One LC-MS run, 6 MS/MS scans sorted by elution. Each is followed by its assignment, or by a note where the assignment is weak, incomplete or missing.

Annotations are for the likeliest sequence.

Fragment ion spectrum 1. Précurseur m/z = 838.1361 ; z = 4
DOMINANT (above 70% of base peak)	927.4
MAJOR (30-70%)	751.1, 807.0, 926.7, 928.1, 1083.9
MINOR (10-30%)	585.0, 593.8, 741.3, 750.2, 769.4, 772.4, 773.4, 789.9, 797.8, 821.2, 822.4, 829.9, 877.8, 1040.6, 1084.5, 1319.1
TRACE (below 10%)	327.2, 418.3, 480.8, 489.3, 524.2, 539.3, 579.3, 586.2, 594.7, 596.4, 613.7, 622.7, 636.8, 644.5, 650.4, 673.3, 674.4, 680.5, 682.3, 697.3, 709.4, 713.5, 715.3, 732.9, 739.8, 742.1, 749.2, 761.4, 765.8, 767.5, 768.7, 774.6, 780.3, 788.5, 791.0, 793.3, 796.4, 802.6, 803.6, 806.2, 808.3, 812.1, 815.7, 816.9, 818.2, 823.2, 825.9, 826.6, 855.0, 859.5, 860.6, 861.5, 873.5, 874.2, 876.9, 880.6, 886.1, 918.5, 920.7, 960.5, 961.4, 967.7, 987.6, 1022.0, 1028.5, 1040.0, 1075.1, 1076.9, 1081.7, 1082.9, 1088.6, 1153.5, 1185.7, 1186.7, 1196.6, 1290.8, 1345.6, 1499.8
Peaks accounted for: {"418.3": "y3+ +ENR", "489.3": "y4+ +A", "715.3": "y6+ +PE", "772.4": "y7+ +G", "859.5": "y8+ +S", "960.5": "y9+ +T", "1088.6": "y10+ +Q", "1185.7": "y11+ +P", "593.8": "y11++", "750.2": "y14++ +PES", "928.1": "y17++ +EEV", "761.4": "b5+", "876.9": "b14++", "926.7": "b15++ +V", "1040.0": "b17++ +PE", "697.3": "y6-H2O+", "741.3": "y14-NH3++ or y14-H2O++", "961.4": "y9+ M+1", "1186.7": "y11+ M+1"}
Candidates:
1. (tmt)-SSEEVDGQHPAQEEVPESPQTSGPEAENR | 0.99
Backbone bonds with an ion: 13 of 28 | From protein: CapZ-interacting protein (RCSD1, Q6JBY9) | Taxon: Homo sapiens | Precursor neutral mass: 3348.515 Da

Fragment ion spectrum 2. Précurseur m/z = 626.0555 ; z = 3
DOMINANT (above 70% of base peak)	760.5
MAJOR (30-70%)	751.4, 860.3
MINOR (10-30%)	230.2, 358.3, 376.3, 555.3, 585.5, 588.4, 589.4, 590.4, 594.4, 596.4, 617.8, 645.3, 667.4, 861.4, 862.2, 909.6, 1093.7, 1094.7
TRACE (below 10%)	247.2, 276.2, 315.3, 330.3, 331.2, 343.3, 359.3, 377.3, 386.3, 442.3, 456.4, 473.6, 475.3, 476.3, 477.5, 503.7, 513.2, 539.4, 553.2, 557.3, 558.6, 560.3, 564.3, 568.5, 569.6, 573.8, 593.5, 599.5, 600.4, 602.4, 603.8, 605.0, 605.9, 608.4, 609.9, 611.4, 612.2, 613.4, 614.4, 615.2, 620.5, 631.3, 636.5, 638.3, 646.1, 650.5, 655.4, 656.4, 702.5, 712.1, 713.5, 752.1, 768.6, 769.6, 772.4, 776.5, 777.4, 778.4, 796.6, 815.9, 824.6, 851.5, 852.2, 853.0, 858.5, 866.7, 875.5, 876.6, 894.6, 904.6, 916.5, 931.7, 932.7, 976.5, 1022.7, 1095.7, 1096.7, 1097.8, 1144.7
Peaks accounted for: {"376.3": "y1+ +K(tmt)", "588.4": "y3+ +PD", "555.3": "y5++ +YK(tmt)", "611.4": "y6++ +I", "760.5": "y9++ +PLS", "358.3": "b1+ +(tmt)-Q", "568.5": "b3+ +PL", "655.4": "b4+ +S", "768.6": "b5+ +I", "931.7": "b6+ +Y", "645.3": "b7++ +K(tmt)", "751.4": "b9++ +PD", "330.3": "a1+", "377.3": "y1+ M+1", "656.4": "b4+ M+1"}
Candidates:
1. (tmt)-QPLSIYK(tmt)PDK(tmt) | 0.98
Backbone bonds with an ion: 7 of 9 | From protein: DNA ligase 4 (LIG4, P49917) | Taxon: Homo sapiens | Precursor neutral mass: 1875.145 Da

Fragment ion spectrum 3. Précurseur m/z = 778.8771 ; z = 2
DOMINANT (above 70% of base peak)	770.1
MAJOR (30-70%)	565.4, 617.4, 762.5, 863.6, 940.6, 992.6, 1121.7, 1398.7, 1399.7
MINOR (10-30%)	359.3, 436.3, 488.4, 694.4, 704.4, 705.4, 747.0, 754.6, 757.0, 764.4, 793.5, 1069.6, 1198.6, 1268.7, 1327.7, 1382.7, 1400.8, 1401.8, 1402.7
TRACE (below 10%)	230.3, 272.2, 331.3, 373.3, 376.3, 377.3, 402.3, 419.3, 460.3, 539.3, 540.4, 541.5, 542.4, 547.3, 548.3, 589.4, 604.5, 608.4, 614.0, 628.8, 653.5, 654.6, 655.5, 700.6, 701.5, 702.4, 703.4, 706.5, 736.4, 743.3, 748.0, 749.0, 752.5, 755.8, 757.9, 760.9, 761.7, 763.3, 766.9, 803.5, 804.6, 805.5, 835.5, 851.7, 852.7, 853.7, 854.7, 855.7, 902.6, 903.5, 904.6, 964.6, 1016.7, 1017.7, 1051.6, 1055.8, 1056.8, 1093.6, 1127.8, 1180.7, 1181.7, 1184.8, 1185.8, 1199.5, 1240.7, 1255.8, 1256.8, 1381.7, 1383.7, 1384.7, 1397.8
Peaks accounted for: {"436.3": "y3+ +FNR", "565.4": "y4+ +E", "694.4": "y5+ +E", "793.5": "y6+ +V", "940.6": "y7+ +F", "1069.6": "y8+ +E", "1198.6": "y9+ +E", "359.3": "b1+ +(tmt)-E", "488.4": "b2+ +E", "617.4": "b3+ +E", "764.4": "b4+ +F", "863.6": "b5+ +V", "992.6": "b6+ +E", "1121.7": "b7+ +E", "1268.7": "b8+ +F", "1382.7": "b9+ +N", "419.3": "y3-NH3+", "547.3": "y4-H2O+", "1051.6": "y8-H2O+", "1180.7": "y9-H2O+", "1181.7": "y9-NH3+", "331.3": "a1+", "460.3": "a2+", "589.4": "a3+", "736.4": "a4+", "835.5": "a5+", "964.6": "a6+", "1093.6": "a7+", "1240.7": "a8+", "770.1": "p-H2O++", "1199.5": "y9+ M+1", "1383.7": "b9+ M+1"}
Candidates:
1. (tmt)-EEEFVEEFNR | 0.99
Backbone bonds with an ion: 9 of 9 | From protein: E3 ubiquitin-protein ligase XIAP (XIAP, P98170) | Taxon: Homo sapiens | Precursor neutral mass: 1555.740 Da

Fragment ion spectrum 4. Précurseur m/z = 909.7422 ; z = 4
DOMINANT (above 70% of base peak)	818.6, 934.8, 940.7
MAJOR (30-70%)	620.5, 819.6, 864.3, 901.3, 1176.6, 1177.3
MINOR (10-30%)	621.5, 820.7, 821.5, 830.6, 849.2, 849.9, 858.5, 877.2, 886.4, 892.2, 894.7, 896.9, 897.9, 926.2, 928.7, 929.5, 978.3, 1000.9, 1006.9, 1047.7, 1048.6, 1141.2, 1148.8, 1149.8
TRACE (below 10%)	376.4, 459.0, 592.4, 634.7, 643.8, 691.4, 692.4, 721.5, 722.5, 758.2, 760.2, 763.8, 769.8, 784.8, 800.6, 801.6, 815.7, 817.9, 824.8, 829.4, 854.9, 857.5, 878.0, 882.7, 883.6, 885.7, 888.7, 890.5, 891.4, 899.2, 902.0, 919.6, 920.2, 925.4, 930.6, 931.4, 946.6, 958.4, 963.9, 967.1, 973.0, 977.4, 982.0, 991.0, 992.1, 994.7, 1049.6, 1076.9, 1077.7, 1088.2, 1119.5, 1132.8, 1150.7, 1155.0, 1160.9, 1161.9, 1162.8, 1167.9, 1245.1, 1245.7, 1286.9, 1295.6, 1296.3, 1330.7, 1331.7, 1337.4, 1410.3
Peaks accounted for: {"376.4": "y1+ +K(tmt)", "620.5": "y3+ +PF", "721.5": "y4+ +T", "818.6": "y5+ +P", "946.6": "y6+ +Q", "1148.8": "y8+ +TT", "592.4": "b3+ +(tmt)-TNF", "691.4": "b4+ +V", "829.4": "b13++", "1176.6": "b20++", "1245.1": "b21++ +H", "800.6": "y5-H2O+", "928.7": "y6-H2O+", "1047.7": "y7+ or b7+", "621.5": "y3+ M+1", "1149.8": "y8+ M+1"}
Candidates:
1. (tmt)-TNFVQPMPGEGLRPSLPTQAHTTQPTPFK(tmt) | 0.99
Backbone bonds with an ion: 10 of 28 | From protein: E3 SUMO-protein ligase RanBP2 (RANBP2, P49792) | Taxon: Homo sapiens | Precursor neutral mass: 3634.940 Da

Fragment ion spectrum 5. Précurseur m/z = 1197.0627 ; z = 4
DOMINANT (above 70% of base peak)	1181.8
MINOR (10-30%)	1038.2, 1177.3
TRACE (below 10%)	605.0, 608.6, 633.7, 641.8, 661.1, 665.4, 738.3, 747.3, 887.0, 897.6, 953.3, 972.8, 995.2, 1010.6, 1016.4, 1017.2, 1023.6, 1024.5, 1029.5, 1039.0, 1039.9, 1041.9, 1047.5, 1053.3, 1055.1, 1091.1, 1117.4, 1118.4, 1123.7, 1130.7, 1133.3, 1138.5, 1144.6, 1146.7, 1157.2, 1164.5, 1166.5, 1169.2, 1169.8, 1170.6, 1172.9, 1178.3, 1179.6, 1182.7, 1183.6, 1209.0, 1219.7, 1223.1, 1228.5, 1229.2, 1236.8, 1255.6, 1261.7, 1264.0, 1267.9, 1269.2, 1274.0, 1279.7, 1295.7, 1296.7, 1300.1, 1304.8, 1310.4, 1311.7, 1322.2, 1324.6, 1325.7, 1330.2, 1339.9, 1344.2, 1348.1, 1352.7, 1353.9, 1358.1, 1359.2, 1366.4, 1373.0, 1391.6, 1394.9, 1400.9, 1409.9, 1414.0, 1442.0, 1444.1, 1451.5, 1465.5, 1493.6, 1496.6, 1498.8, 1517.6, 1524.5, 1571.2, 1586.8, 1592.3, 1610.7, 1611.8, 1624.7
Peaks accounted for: {"665.4": "y4+", "1181.8": "y8+", "1296.7": "y9+ +D", "1610.7": "y12+ +NAE", "1228.5": "y20++", "1177.3": "b10+", "1391.6": "b12-H2O+", "1178.3": "b10+ M+1", "1182.7": "y8+ M+1", "1611.8": "y12+ M+1"}
Candidates:
1. (tmt)-VASTMTDGANTMIEHDDTLPSQLGTM(ox)VINAEDEEEEGTMK(tmt) | 0.65
2. (tmt)-VASTMTDGANTM(ox)IEHDDTLPSQLGTMVINAEDEEEEGTMK(tmt) | 0.15
3. (tmt)-VASTM(ox)TDGANTMIEHDDTLPSQLGTMVINAEDEEEEGTMK(tmt) | 0.10
Too few site-determining ions to place the modification firmly.
From protein: Serine/threonine-protein kinase 4 (STK4, Q13043) | Taxon: Homo sapiens | Precursor neutral mass: 4784.222 Da

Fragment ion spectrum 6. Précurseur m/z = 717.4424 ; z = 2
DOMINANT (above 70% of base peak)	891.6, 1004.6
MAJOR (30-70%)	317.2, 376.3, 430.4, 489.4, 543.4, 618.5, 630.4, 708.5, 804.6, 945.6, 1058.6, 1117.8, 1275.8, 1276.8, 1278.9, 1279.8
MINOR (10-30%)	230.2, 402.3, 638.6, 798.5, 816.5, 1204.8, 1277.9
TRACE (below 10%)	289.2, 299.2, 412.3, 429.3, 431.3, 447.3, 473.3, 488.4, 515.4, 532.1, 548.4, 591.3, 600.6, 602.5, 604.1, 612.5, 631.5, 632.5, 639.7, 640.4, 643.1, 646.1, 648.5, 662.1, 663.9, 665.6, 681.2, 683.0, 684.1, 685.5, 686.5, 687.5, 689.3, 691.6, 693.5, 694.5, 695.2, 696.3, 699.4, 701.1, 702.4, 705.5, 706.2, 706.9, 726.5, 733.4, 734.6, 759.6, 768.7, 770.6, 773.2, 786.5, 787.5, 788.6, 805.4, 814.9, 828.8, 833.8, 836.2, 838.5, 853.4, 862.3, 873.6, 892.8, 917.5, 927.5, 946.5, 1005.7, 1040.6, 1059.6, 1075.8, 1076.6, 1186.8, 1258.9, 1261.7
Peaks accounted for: {"376.3": "y1+ +K(tmt)", "489.4": "y2+ +L", "618.5": "y3+ +E", "804.6": "y4+ +W", "891.6": "y5+ +S", "1004.6": "y6+ +L", "1117.8": "y7+ +I", "317.2": "b1+ +(tmt)-S", "430.4": "b2+ +I", "543.4": "b3+ +L", "630.4": "b4+ +S", "816.5": "b5+ +W", "945.6": "b6+ +E", "1058.6": "b7+ +L", "786.5": "y4-H2O+", "787.5": "y4-NH3+", "873.6": "y5-H2O+", "412.3": "b2-H2O+", "612.5": "b4-H2O+", "798.5": "b5-H2O+", "927.5": "b6-H2O+", "1040.6": "b7-H2O+", "289.2": "a1+", "402.3": "a2+", "515.4": "a3+", "917.5": "a6+", "708.5": "p-H2O++", "431.3": "b2+ M+1", "631.5": "b4+ M+1", "805.4": "y4+ M+1", "892.8": "y5+ M+1", "946.5": "b6+ M+1", "1005.7": "y6+ M+1", "1059.6": "b7+ M+1"}
Candidates:
1. (tmt)-SILSWELK(tmt) | 0.99
Backbone bonds with an ion: 7 of 7 | From protein: Interferon alpha/beta receptor 2 (IFNAR2, P48551) | Taxon: Homo sapiens | Precursor neutral mass: 1432.870 Da

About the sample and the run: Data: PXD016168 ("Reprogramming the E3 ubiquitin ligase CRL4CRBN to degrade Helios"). Material from Homo sapiens was analysed. Sample details: run type: fraction series; strain: Jurkat; material: cells; health: T-cell acute lymphoblastic leukemia cell line; time: 4 hours; tmt channels: vehicle (DMSO) x3, ALV1 1 µM, ALV2 1 µM; fraction: 13. Enzyme: trypsin. The fragmentation method was CID, and the measurements were made on Orbitrap Fusion Lumos. The fragment scans are low resolution (about ±0.5 m/z).